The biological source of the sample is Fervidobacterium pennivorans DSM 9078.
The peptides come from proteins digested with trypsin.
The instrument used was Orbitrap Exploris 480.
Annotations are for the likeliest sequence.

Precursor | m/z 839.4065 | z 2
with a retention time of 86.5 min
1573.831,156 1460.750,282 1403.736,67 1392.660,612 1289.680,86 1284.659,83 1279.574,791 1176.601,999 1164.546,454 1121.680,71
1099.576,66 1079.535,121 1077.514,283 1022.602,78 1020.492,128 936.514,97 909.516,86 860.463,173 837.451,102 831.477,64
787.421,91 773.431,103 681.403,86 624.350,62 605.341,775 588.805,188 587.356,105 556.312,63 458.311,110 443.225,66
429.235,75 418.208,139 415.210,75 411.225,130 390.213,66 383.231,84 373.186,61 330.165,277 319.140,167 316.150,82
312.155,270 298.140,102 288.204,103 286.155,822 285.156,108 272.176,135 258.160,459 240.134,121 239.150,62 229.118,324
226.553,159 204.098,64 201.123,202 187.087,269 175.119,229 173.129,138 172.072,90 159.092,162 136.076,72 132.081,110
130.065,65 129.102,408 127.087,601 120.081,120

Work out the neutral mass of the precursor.
Take the m/z, subtract 1.00728, multiply what remains by 2, and you get 1676.798 Da.

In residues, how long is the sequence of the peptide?
14 residues.

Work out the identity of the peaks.
175.119 y1+ +R | 288.204 y2+ +I | 458.311 y4+ +AV | 587.356 y5+ +E | 773.431 y6+ +W | 860.463 y7+ +S | 1020.492 y8+ +C(+57.02) | 1077.514 y9+ +G | 1164.546 y10+ +S | 1279.574 y11+ +D | 1392.660 y12+ +I | 286.155 b2+ +VW | 258.160 a2+ | 298.140 int. IDS-H2O | 316.150 int. IDS | 159.092 imm. W

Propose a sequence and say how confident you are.
VWIDSGC(+57.02)SWEAVIR - very high

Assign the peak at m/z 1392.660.
The peak at m/z 1392.660 is y12+: the last 12 residues (IDSGCSWEAVIR), charge 1+.

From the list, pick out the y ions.
y1, y2, y4, y5, y6, y7, y8, y9, y10, y11 and y12.

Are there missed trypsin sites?
No site was missed.

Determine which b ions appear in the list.
b2.